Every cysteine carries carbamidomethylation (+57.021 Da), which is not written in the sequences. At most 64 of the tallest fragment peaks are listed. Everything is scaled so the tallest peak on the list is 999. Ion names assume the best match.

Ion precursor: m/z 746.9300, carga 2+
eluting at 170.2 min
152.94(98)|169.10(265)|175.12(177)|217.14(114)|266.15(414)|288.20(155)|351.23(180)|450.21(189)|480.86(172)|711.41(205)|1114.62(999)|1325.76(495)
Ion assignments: y1 (175.12), y10 (1114.62), y13²⁺ (711.41), b2 (169.10), b3 (266.15)
Top candidate: APPLPVGLFPSIER (very likely)
PTMs: none; Calculated mass: 1491.8449 Da; Precursor error: +0.3 ppm; Bond coverage: 5 of 13; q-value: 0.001; Protein match: Uncharacterized protein (PA2720, Q9I0C2); Residues: 132-145; Precursor neutral mass: 1491.845 Da

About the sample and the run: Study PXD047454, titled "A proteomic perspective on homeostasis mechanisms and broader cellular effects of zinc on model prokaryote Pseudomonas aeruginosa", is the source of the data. Sample origin: Pseudomonas aeruginosa PAO1. Sample conditions: material: cells; medium: M9 minimal medium; time: 16 h (mid-log phase). Cleaved with trypsin. Spectra from Q Exactive.